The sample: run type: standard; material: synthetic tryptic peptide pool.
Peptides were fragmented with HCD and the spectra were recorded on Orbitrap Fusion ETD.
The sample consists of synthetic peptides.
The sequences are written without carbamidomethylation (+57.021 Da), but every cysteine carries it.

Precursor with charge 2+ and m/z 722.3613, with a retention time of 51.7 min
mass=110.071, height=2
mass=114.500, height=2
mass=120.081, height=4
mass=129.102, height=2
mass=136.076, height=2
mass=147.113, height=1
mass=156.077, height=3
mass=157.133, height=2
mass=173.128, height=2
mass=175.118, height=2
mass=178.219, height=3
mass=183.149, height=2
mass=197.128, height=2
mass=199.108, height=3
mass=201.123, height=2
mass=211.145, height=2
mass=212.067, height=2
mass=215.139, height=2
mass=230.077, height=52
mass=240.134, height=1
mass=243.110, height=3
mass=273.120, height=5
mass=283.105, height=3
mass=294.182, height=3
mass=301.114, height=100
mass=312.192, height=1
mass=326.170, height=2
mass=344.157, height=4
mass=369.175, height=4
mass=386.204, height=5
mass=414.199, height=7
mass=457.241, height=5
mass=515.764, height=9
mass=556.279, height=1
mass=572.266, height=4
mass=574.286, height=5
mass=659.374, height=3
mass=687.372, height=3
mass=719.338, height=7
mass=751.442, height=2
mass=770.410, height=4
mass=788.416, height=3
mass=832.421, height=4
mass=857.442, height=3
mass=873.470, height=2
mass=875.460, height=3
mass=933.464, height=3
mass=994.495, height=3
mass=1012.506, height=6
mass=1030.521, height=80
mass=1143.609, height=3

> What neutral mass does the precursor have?
From (m/z − 1.00728) × 2 we get 1442.708 Da.

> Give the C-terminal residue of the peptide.
H (histidine).

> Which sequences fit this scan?
DNAIPTIFDLTSH, confident, 99%

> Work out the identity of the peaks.
156.077: y1+
243.110: y2+
344.157: y3+
457.241: y4+
572.266: y5+
719.338: y6+
832.421: y7+
933.464: y8+
1030.521: y9+
515.764: y9++
1143.609: y10+
230.077: b2+
301.114: b3+
414.199: b4+
1012.506: y9-H2O+
212.067: b2-H2O+
283.105: b3-H2O+
273.120: a3+
386.204: a4+
183.149: int(IP-CO)
197.128: int(TI-H2O)
199.108: int(PT)
211.145: int(IP)
215.139: int(TI)
294.182: int(IPT-H2O)
312.192: int(IPT)
574.286: int(PTIFD)
687.372: int(PTIFDL)
110.071: H immonium
120.081: F immonium

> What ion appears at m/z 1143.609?
At m/z 1143.609 the ion is y10+, which denotes the last 10 residues (IPTIFDLTSH), charge 1+.

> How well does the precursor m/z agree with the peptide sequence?
The calculated m/z equals 722.3594; accordingly, the error equals +2.7 ppm.

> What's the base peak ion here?
m/z 301.114 = b3+; the first 3 residues (DNA), charge 1+.